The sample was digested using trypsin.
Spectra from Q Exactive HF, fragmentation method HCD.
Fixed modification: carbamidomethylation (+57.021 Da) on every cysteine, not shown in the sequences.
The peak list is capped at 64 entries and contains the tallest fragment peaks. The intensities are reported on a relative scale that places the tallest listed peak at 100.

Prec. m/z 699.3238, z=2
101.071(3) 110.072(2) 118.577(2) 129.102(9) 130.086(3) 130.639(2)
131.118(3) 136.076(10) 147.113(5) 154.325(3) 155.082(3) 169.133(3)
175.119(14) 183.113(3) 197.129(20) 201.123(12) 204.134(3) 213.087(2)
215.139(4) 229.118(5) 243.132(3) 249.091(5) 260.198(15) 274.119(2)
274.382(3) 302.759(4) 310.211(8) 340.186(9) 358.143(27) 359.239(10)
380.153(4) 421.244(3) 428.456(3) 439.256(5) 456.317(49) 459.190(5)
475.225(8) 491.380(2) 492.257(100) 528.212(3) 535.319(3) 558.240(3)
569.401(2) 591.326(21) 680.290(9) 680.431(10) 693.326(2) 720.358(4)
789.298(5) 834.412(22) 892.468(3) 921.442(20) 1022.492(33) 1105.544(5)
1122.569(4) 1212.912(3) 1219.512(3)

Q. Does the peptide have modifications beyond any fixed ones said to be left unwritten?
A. Yes, modified as follows: oxidation on M3.

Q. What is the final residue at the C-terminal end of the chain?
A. Arginine (R)

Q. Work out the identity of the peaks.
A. 175.119 (y1 +R), 492.257 (y4 +PGY), 591.326 (y5 +V), 834.412 (y7 +NE), 921.442 (y8 +S), 1022.492 (y9 +T), 229.118 (b2 +EV), 475.225 (y4-NH3), 358.143 (b3-H2O), 459.190 (b4-H2O), 201.123 (a2), 155.082 (internal PG), 169.133 (internal VP-CO), 197.129 (internal VP), 249.091 (internal M(+15.99)T), 136.076 (imm. Y)

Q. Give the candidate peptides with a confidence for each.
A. EVM(+15.99)TSNEVPGYR
Match confidence: 99%
Other possibilities: none close